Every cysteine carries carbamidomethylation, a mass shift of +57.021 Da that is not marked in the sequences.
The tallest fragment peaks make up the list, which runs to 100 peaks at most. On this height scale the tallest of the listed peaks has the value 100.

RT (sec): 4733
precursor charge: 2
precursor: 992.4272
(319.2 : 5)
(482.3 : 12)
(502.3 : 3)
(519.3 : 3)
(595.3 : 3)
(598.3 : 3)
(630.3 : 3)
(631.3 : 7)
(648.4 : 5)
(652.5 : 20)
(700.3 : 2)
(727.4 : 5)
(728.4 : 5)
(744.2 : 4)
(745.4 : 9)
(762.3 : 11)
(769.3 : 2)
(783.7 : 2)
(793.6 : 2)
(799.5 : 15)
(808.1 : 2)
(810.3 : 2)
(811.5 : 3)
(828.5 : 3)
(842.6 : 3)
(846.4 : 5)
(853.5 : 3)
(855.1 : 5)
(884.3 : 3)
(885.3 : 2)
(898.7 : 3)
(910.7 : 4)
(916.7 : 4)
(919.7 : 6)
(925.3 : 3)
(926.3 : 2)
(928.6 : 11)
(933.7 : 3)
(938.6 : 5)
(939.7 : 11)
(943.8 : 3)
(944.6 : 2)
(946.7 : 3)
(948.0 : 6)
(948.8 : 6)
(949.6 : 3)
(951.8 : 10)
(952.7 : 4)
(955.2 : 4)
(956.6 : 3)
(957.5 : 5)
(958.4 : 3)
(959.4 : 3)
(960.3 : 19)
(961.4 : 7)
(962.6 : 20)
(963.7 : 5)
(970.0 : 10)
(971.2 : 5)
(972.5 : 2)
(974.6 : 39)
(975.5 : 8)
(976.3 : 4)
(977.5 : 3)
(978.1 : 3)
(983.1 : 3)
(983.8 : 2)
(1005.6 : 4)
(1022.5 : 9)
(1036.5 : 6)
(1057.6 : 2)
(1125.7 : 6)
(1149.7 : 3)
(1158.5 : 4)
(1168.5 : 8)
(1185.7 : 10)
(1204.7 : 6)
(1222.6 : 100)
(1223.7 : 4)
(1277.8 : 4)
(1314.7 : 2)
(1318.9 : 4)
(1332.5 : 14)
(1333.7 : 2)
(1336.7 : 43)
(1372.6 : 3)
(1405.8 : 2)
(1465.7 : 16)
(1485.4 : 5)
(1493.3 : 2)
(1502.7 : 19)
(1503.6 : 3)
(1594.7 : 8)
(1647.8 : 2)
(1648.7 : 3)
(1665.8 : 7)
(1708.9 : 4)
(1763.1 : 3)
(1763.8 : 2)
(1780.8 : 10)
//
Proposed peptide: GAFNEENPYYM[Oxidation]GIYDGK (confidence 99%)
PTMs: oxidation on M11
Chemical formula: C89H122N20O30S
Calculated mass: 1982.8356 Da
Mass error: +2.1 ppm
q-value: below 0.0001
Protein's organism: Staphylococcus aureus
Neutral mass: 1982.840 Da
Fragment ions: y(3) 319.2, y(4) 482.3, y(5) 595.3, y(6) 652.5, y(7) 799.5, y(8) 962.6, y(9) 1125.7, y(10) 1222.6, y(11) 1336.7, y(12) 1465.7, y(13) 1594.7, y(14) 1708.9, y(15)^2 928.6, b(5) 519.3, b(6) 648.4, b(7) 762.3, b(9) 1022.5, b(10) 1185.7, b(11) 1332.5, b(13) 1502.7, b(14) 1665.8, b(15) 1780.8, y(10)-H2O 1204.7, b(5)-NH3 502.3, b(6)-H2O 630.3, b(6)-NH3 631.3, b(7)-NH3 745.4, b(10)-NH3 1168.5, b(12)-NH3 1372.6, b(14)-H2O 1647.8, b(14)-NH3 1648.7, y(8)+i 963.7, y(10)+i 1223.7, b(13)+i 1503.6

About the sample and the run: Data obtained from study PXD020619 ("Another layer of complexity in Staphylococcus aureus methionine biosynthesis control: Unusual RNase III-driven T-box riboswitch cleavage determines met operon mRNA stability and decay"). Organism of origin: Staphylococcus aureus subsp. aureus str. Newman. Digestion: trypsin. For these spectra the fragmentation method was CID. Expect fragment mass errors of up to 0.5 m/z.